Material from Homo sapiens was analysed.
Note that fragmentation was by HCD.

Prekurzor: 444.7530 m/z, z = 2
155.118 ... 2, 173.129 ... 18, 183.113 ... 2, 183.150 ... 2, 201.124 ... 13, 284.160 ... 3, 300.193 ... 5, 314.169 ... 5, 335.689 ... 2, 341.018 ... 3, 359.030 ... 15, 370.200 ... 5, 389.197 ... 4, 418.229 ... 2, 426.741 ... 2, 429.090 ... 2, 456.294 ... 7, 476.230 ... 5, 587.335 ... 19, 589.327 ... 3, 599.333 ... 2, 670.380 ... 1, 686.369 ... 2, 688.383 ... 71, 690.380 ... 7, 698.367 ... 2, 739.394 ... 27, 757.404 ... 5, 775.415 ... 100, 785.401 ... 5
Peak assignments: y3 +PLA = 300.193; y4 +R = 456.294; y5 +M = 587.335; y6 +T = 688.383; y7 +S = 775.415; b2 +IS = 201.124; b6 = 686.369; y6-18^2 = 335.689; y7-18 = 757.404; b2-18 = 183.113; b3-18 = 284.160; a2 = 173.129; internal TMR = 389.197; internal STMR = 476.230
Proposed peptide: ISTMRPLA (firm)
Precursor error: +1.8 ppm
From protein: Nucleoporin NUP35 (NUP35, Q8NFH5)
Position in protein: 283-290
Species: Homo sapiens